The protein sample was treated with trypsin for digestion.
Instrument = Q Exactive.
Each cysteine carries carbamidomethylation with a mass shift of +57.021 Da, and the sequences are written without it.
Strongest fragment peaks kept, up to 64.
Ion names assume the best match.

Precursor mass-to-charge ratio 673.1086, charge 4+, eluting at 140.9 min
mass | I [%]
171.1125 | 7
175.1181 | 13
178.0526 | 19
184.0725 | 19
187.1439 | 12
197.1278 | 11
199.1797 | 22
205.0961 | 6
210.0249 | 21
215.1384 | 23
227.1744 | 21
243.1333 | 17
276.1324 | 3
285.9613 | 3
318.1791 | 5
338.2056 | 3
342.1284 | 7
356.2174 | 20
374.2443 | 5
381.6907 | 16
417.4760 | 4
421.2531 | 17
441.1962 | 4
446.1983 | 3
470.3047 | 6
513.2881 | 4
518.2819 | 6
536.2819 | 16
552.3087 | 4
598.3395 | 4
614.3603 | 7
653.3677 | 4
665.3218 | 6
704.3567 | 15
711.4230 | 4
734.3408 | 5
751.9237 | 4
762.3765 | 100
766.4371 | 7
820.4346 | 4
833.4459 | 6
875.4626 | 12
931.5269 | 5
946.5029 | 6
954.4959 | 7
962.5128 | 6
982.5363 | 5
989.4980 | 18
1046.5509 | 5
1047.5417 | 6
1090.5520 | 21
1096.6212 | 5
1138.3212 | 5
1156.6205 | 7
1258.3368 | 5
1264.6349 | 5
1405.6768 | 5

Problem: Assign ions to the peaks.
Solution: 175.1181 (y1 +R), 421.2531 (y3 +VF), 536.2819 (y4 +D), 665.3218 (y5 +E), 762.3765 (y6 +P), 381.6907 (y6^2+), 875.4626 (y7 +L), 989.4980 (y8 +N), 1090.5520 (y9 +T), 215.1384 (b2 +LT), 653.3677 (b6), 766.4371 (b7 +L), 197.1278 (b2-H2O), 318.1791 (b6-H2O^2+), 187.1439 (a2), 342.1284 (PED internal), 374.2443 (LFL internal), 441.1962 (PEDV internal)

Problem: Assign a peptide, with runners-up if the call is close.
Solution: LTSLTHLFLSMNQLTNLPEDVFR [99%]

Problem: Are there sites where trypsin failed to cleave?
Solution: No missed cleavages.

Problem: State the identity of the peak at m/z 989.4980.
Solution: m/z 989.4980 is identified as y8, representing the last 8 residues (NLPEDVFR), charge 1+.